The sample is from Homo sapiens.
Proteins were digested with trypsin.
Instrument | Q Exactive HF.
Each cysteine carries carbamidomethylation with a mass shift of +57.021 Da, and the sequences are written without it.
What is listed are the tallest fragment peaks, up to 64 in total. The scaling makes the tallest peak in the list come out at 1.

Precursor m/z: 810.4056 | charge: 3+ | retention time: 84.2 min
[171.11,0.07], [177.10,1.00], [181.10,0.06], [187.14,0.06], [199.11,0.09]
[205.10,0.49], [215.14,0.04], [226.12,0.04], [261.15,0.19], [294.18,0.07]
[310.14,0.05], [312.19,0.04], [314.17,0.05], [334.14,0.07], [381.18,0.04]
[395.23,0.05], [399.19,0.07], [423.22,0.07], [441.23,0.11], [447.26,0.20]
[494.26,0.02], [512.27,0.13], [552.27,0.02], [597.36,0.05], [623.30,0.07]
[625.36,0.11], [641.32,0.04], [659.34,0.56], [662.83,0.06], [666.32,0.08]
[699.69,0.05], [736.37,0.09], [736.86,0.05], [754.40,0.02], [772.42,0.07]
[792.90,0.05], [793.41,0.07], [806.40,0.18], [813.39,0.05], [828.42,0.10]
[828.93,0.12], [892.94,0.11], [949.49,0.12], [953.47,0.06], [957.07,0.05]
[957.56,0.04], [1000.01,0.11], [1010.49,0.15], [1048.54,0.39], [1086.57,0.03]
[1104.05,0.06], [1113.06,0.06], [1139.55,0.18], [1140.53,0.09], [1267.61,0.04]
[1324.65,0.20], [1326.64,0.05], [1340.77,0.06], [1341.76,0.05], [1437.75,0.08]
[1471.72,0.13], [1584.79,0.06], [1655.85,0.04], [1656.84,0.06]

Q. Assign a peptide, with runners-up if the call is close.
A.
1. GFEPTLEALFGKQ[Deamidated]GFFPDSVNK: 0.99

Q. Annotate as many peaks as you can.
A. int PT-CO 171.11; a2 177.10; int PT-H2O 181.10; int TL-CO 187.14; int PT 199.11; b2 205.10; int TL 215.14; y2 261.15; int PTL-H2O 294.18; int PTL 312.19; int LEA 314.17; b3 334.14; int PDSV 399.19; int EPTL 441.23; y4 447.26; int PTLEA 512.27; int PTLEAL 625.36; y6-H2O 641.32; y6 659.34; y12 2+ 662.83; y13 2+ 736.37; y14 2+ 792.90; y14 2+ 13C 793.41; y7 806.40; y15 2+ 828.42; y15 2+ 13C 828.93; y16 2+ 892.94; y17 2+ 949.49; y8 953.47; y18 2+ 1000.01; y9 1010.49; y19 2+ 1048.54; y20-H2O 2+ 1104.05; y20 2+ 1113.06; y10 1139.55; y11 1267.61; y12 1324.65; y13 1471.72; y14 1584.79; y15 1655.85; y15 13C 1656.84

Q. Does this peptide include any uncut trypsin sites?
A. The number of missed sites is 1: after K12.

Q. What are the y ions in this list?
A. y2, y4, y6, y7, y8, y9, y10, y11, y12, y13, y14, y15, y16, y17, y18, y19 and y20.